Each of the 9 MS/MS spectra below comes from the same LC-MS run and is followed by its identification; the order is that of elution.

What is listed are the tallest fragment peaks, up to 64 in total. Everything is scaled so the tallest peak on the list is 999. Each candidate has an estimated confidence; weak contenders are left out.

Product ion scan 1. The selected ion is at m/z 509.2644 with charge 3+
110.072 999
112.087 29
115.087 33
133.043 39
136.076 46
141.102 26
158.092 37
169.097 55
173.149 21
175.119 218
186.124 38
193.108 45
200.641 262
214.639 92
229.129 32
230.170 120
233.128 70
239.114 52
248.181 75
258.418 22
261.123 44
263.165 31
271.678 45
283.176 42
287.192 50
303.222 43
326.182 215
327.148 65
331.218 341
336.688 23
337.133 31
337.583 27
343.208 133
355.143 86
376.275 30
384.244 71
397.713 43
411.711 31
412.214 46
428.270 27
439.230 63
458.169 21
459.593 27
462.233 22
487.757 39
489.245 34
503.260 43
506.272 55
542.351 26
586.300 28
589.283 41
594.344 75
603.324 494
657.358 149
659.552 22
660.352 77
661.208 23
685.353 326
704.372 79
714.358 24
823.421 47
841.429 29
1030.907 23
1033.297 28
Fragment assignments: 175.12 = y1; 343.21 = y3; 506.27 = y4; 603.32 = y5; 704.37 = y6; 841.43 = y7; 331.22 = b1; 428.27 = b2; 685.35 = b4; 411.71 = b5^2; 462.23 = b6^2; 158.09 = y1-NH3; 229.13 = y2-NH3; 326.18 = y3-NH3; 489.25 = y4-NH3; 586.30 = y5-NH3; 823.42 = y7-H2O; 412.21 = y7-H2O^2; 589.28 = y10-H2O^2; 303.22 = a1; 657.36 = a4; 503.26 = precursor-H2O^3; 141.10 = int(PA-CO); 169.10 = int(PA); 233.13 = int(PY-CO); 239.11 = int(HT); 261.12 = int(PY); 355.14 = int(PPC(cam)); 110.07 = imm(H); 112.09 = imm(R-NH3); 133.04 = imm(C(cam)); 136.08 = imm(Y); 230.17 = cleaved tag
Shortlist: {"(tmt)-TPPC(cam)HTPYPAR": 0.99}
Formula: C65[13C]4H105N18[15N]O18S; Calculated mass: 1524.7710 Da; Precursor mass error: +0.2 ppm; Source protein: Paxillin (Pxn, A0A1D5RMM8); Position in protein: 388-398; Order not shown by the fragments: P3-C4, P9-A10

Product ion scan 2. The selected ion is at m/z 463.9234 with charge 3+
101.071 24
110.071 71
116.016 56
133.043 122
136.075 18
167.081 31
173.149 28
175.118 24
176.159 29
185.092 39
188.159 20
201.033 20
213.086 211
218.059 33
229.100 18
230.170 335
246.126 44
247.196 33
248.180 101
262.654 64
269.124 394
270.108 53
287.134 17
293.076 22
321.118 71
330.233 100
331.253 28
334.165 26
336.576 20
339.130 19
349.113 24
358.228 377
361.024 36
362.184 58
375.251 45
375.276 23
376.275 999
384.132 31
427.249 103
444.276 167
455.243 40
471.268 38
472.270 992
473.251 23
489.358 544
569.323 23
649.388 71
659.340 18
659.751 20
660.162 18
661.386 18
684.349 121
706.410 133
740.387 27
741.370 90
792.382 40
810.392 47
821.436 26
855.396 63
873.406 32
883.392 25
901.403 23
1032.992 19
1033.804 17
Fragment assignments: 376.28 = y1; 489.36 = y2; 649.39 = y3; 706.41 = y4; 821.44 = y5; 358.23 = b1; 472.27 = b2; 569.32 = b3; 684.35 = b4; 741.37 = b5; 901.40 = b6; 455.24 = b2-NH3; 883.39 = b6-H2O; 330.23 = a1; 444.28 = a2; 873.41 = a6; 185.09 = int(PD-CO); 213.09 = int(PD); 218.06 = int(GC(cam)); 270.11 = int(PDG); 101.07 = imm(Q); 133.04 = imm(C(cam)); 230.17 = cleaved tag
Shortlist: {"(tmt)-QNPDGC(cam)LK(tmt)": 0.99}
Formula: C53[13C]8H102N14[15N]2O18S; Calculated mass: 1388.7488 Da; Precursor mass error: -0.3 ppm; Source protein: Basement membrane-specific heparan sulfate proteoglycan core protein (Hspg2, Q05793); Position in protein: 916-923; Order not shown by the fragments: none

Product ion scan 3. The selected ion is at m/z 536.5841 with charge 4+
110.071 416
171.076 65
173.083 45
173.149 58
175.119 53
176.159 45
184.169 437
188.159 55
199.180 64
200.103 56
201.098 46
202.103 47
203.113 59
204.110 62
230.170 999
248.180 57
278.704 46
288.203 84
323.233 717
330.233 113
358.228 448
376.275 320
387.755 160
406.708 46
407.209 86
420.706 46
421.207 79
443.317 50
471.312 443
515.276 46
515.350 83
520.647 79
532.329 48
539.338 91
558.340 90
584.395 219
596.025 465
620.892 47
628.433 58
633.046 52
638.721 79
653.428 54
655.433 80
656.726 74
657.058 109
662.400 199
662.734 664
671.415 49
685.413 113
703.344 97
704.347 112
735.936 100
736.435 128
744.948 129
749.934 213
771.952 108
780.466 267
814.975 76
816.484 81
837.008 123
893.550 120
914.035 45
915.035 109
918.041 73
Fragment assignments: 376.28 = y1; 323.23 = y3^2; 387.76 = y4^2; 744.95 = y9^2; 780.47 = y10^2; 520.65 = y10^3; 837.01 = y11^2; 558.34 = y11^3; 893.55 = y12^2; 358.23 = b1; 471.31 = b2; 584.40 = b3; 655.43 = b4; 620.89 = b8^2; 685.41 = b9^2; 749.93 = b10^2; 515.35 = y2-NH3; 628.43 = y3-NH3; 735.94 = y9-H2O^2; 736.44 = y9-NH3^2; 771.95 = y10-NH3^2; 330.23 = a1; 443.32 = a2; 532.33 = precursor-NH3^4; 230.17 = cleaved tag
Shortlist: {"(tmt)-QLIAGGNK(tmt)EELRK(tmt)": 0.99}
Formula: C86[13C]12H170N23[15N]3O26; Calculated mass: 2142.3093 Da; Precursor mass error: -0.9 ppm; Source protein: Phosphopentomutase (Pgm2, Q7TSV4); Position in protein: 45-57; Order not shown by the fragments: G5-K8, L11-R12

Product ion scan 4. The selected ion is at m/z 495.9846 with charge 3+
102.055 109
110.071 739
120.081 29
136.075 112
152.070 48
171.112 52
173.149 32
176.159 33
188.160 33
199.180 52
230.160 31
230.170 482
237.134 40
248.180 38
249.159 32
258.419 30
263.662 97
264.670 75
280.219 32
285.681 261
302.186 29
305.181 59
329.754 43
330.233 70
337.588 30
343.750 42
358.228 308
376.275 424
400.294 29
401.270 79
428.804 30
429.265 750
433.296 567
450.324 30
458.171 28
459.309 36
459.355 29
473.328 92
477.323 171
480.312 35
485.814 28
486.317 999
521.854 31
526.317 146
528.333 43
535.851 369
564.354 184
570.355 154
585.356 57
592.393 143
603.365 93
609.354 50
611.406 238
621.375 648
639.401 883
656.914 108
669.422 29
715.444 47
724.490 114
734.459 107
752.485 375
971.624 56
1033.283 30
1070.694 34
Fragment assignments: 376.28 = y1; 477.32 = y2; 564.35 = y3; 621.38 = y4; 734.46 = y5; 358.23 = b1; 429.27 = b2; 526.32 = b3; 639.40 = b4; 752.49 = b5; 459.31 = y2-H2O; 230.16 = y2-H2O^2; 603.37 = y4-H2O; 302.19 = y4-H2O^2; 330.23 = a1; 401.27 = a2; 611.41 = a4; 724.49 = a5; 171.11 = int(IG); 230.17 = cleaved tag
Shortlist: {"(tmt)-QAPLLIGSTK(tmt)": 0.99}
Formula: C62[13C]8H122N14[15N]2O18; Calculated mass: 1484.9332 Da; Precursor mass error: -0.8 ppm; Source protein: Fatty acid synthase (Fasn, P19096); Position in protein: 317-326; Order not shown by the fragments: none

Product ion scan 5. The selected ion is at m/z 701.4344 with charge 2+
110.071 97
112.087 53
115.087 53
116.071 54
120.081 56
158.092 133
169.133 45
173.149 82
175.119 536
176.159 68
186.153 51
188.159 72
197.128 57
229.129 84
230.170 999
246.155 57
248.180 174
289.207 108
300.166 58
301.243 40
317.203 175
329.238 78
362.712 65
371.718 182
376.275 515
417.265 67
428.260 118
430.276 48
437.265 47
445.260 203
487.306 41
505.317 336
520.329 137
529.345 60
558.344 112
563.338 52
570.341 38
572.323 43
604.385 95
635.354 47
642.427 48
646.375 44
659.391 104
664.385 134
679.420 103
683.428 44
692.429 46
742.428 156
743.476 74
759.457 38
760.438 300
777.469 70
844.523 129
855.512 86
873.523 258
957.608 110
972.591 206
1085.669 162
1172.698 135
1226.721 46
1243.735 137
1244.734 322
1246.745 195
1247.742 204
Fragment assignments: 175.12 = y1; 246.16 = y2; 430.28 = y4; 529.35 = y5; 642.43 = y6; 743.48 = y7; 844.52 = y8; 957.61 = y9; 317.20 = b1; 445.26 = b2; 558.34 = b3; 659.39 = b4; 760.44 = b5; 873.52 = b6; 972.59 = b7; 1085.67 = b8; 158.09 = y1-NH3; 229.13 = y2-NH3; 300.17 = y3-NH3; 742.43 = b5-H2O; 855.51 = b6-H2O; 289.21 = a1; 417.27 = a2; 692.43 = precursor-H2O^2; 112.09 = imm(R-NH3); 230.17 = cleaved tag
Shortlist: {"(tmt)-SQLTTIVLAAR": 0.99}
Formula: C59[13C]4H113N16[15N]O18; Calculated mass: 1400.8554 Da; Precursor mass error: -0.8 ppm; Source protein: Putative divalent cation/proton antiporter TMEM165 (Tmem165, P52875); Position in protein: 252-262; Order not shown by the fragments: none

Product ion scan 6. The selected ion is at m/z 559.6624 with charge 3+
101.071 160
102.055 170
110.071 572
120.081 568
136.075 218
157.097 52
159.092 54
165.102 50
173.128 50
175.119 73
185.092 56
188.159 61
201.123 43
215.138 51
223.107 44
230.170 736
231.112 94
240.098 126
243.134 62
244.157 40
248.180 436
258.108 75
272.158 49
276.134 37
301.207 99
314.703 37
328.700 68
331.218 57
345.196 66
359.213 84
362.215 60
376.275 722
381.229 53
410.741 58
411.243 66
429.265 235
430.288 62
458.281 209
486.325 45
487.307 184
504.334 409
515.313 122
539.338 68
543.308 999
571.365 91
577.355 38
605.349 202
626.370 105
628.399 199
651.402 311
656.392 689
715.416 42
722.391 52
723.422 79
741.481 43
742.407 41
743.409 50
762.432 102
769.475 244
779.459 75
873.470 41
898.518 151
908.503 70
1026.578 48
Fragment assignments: 376.28 = y1; 504.33 = y2; 651.40 = y3; 779.46 = y4; 908.50 = y5; 301.21 = b1; 429.27 = b2; 543.31 = b3; 656.39 = b4; 769.48 = b5; 898.52 = b6; 1026.58 = b7; 486.33 = y2-H2O; 487.31 = y2-NH3; 244.16 = y2-NH3^2; 762.43 = y4-NH3; 515.31 = a3; 628.40 = a4; 741.48 = a5; 215.14 = int(LE-CO); 240.10 = int(EQ-H2O); 243.13 = int(LE); 258.11 = int(EQ); 276.13 = int(QF); 101.07 = imm(Q); 102.06 = imm(E); 120.08 = imm(F); 230.17 = cleaved tag
Shortlist: {"(tmt)-AQNLLEQFQK(tmt)": 0.99}
Formula: C70[13C]8H127N17[15N]2O21; Calculated mass: 1675.9663 Da; Precursor mass error: -0.6 ppm; Source protein: Ral guanine nucleotide dissociation stimulator-like 1 (Rgl1, Q60695); Position in protein: 188-197; Order not shown by the fragments: none

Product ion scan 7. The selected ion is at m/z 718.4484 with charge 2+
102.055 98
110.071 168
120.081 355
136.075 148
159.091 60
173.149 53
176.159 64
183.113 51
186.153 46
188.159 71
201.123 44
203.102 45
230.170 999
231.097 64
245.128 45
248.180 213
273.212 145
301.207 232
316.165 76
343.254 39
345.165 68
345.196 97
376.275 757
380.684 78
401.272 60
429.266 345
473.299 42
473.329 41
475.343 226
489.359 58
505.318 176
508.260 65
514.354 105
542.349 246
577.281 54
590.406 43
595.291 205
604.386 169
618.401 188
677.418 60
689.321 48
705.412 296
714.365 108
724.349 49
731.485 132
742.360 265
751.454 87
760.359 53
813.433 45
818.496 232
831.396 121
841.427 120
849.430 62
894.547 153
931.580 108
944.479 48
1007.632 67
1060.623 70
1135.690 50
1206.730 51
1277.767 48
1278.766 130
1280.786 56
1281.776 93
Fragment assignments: 376.28 = y1; 505.32 = y2; 618.40 = y3; 731.49 = y4; 894.55 = y5; 1007.63 = y6; 1135.69 = y7; 301.21 = b1; 429.27 = b2; 542.35 = b3; 705.41 = b4; 818.50 = b5; 931.58 = b6; 1060.62 = b7; 273.21 = a1; 401.27 = a2; 514.35 = a3; 677.42 = a4; 102.06 = imm(E); 136.08 = imm(Y); 230.17 = cleaved tag
Shortlist: {"(tmt)-AQLYLLEK(tmt)": 0.99}
Formula: C62[13C]8H116N12[15N]2O17; Calculated mass: 1434.8852 Da; Precursor mass error: -2.1 ppm; Source protein: Mutated in colorectal cancers (Mcc, E9PWI3); Position in protein: 809-816; Order not shown by the fragments: none
Likely interfering peptide: (tmt)-DYSFVTEDNTFEVK(tmt), charge 3, m/z 718.03; its peaks: 475.34 = y2; 508.26 = b2; 595.29 = b3; 604.39 = y3; 742.36 = b4; 751.45 = y4; 841.43 = b5

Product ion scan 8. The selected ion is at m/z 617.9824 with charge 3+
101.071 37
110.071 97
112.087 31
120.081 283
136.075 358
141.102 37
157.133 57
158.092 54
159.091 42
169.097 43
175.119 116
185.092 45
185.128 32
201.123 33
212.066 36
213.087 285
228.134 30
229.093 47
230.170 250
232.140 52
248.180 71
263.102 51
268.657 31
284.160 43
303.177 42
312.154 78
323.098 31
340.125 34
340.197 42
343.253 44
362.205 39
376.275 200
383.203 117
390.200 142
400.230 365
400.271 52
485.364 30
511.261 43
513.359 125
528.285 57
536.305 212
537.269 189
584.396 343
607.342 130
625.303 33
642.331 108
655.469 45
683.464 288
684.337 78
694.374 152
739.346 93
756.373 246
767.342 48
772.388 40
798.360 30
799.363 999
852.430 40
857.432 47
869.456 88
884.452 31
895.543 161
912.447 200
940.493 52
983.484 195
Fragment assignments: 175.12 = y1; 232.14 = y2; 303.18 = y3; 400.23 = y4; 528.29 = y5; 642.33 = y6; 756.37 = y7; 869.46 = y8; 940.49 = y9; 390.20 = b1; 537.27 = b2; 684.34 = b3; 799.36 = b4; 912.45 = b5; 983.48 = b6; 158.09 = y1-NH3; 383.20 = y4-NH3; 511.26 = y5-NH3; 625.30 = y6-NH3; 739.35 = y7-NH3; 852.43 = y8-NH3; 362.21 = a1; 884.45 = a5; 141.10 = int(PA-CO); 157.13 = int(IA-CO); 169.10 = int(PA); 185.13 = int(IA); 228.13 = int(IN); 229.09 = int(NN); 263.10 = int(FD); 101.07 = imm(Q); 112.09 = imm(R-NH3); 120.08 = imm(F); 230.17 = cleaved tag
Shortlist: {"(tmt)-C(cam)FFDIAINNQPAGR": 0.99}
Formula: C79[13C]4H127N22[15N]O23S; Calculated mass: 1850.9300 Da; Precursor mass error: -2.5 ppm; Source protein: Peptidyl-prolyl cis-trans isomerase G (Ppig, A2AR02); Position in protein: 10-23; Order not shown by the fragments: none

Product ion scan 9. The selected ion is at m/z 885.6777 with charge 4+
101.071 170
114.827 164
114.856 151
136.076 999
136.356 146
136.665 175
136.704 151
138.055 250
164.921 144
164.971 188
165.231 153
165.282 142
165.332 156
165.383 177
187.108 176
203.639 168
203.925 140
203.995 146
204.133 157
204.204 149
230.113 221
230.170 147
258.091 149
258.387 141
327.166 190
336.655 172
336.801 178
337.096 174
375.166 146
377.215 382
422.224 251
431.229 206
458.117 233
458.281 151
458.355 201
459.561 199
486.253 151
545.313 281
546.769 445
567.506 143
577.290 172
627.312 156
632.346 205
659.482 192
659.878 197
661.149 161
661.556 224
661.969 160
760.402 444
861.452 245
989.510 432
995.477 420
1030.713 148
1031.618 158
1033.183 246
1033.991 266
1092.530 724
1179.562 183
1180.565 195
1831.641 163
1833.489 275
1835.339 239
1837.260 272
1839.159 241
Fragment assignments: 377.22 = y3; 995.48 = y9; 1092.53 = y10; 546.77 = y10^2; 1179.56 = y11; 458.28 = b2; 545.31 = b3; 632.35 = b4; 760.40 = b5; 861.45 = b6; 989.51 = b7; 1180.57 = precursor^3; 101.07 = imm(Q); 136.08 = imm(Y); 230.17 = cleaved tag
Shortlist: {"(tmt)-DLSSQTQYTVSVSAVYDEGTSPPATAYDTTR": 0.90}
Formula: C149[13C]4H236N37[15N]O58; Calculated mass: 3538.6790 Da; Precursor mass error: +0.8 ppm; Source protein: Collagen alpha-1(XII) chain (Col12a1, Q60847); Position in protein: 1623-1653; Order not shown by the fragments: D1-L2, Y8-T20, P23-D28, T29-R31

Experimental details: Source organism: Mus musculus. Lysis in urea, Lys-C/trypsin digestion, TMT10plex labelling, pooled, basic pH reverse-phase fractionation into 18 fractions, nanoLC-MS/MS on Q Exactive Plus, data-dependent acquisition. The sample: material: primary lung fibroblasts; tmt channels: control, hypoosmotic, hyperosmotic, low temperature, high temperature (duplicates) mixed in one run. Peptides were produced with trypsin as the protease. Fragmentation: HCD.